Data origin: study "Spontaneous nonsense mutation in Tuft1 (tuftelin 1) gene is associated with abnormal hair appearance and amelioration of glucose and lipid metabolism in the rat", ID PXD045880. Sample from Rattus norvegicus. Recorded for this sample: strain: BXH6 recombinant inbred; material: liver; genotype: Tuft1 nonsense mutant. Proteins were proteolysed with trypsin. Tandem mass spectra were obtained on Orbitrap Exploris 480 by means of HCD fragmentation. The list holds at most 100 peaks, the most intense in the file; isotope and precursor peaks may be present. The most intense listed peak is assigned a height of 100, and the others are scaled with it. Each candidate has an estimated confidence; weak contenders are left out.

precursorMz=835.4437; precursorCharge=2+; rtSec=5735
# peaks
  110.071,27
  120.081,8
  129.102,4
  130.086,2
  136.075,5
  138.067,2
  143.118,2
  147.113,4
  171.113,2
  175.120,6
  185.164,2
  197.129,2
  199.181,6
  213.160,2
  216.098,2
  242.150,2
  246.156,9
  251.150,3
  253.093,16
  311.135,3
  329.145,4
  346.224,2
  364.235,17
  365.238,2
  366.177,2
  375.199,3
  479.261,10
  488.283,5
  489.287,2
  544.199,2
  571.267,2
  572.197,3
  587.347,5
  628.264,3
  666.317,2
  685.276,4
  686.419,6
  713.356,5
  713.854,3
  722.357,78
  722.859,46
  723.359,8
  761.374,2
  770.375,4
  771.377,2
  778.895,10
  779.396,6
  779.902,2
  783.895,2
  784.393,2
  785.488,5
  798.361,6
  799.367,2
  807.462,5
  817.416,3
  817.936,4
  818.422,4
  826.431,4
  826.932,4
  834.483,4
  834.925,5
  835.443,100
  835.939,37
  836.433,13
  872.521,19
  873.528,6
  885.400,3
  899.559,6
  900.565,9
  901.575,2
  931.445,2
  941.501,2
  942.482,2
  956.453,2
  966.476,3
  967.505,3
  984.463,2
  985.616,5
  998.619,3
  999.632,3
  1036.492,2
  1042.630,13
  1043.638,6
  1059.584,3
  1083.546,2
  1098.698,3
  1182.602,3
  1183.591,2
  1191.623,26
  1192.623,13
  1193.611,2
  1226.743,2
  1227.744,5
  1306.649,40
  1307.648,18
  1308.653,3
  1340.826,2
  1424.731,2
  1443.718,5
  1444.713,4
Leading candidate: LLHDC[+45.9877]GLSVVVLEAR, 99%
Mods: methylthio (MMTS) blocking on C5
Theoretical neutral mass: 1668.8691 Da
Error: +2.2 ppm
Share of listed intensity explained: 82%
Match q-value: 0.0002
Species: Rattus norvegicus
Matched peaks:
  175.120 y1
  246.156 y2
  375.199 y3
  488.283 y4
  587.347 y5
  686.419 y6
  785.488 y7
  872.521 y8
  985.616 y9
  1042.630 y10
  1191.623 y11
  1306.649 y12
  1443.718 y13
  722.357 y13(2+)
  778.895 y14(2+)
  364.235 b3
  479.261 b4
  628.264 b5
  685.276 b6
  798.361 b7
  885.400 b8
  984.463 b9
  1083.546 b10
  1182.602 b11
  1424.731 b13
  713.356 y13-18(2+)
  346.224 b3-18
  199.181 a2
  826.431 precursor-18(2+)
  835.443 precursor(2+)
  143.118 int GL-28
  171.113 int GL
  185.164 int VL-28
  213.160 int VL
  251.150 int LH
  253.093 int HD
  366.177 int LHD
  110.071 H immonium
  365.238 b3 13C
  489.287 y4 13C
  713.854 y13-18(2+) 13C
  722.859 y13(2+) 13C
  723.359 y13(2+) 13C2
  779.396 y14(2+) 13C
  779.902 y14(2+) 13C2
  799.367 b7 13C
  826.932 precursor-18(2+) 13C
  835.939 precursor(2+) 13C
  836.433 precursor(2+) 13C2
  873.528 y8 13C
  1043.638 y10 13C
  1192.623 y11 13C
  1307.648 y12 13C
  1308.653 y12 13C2
  1444.713 y13 13C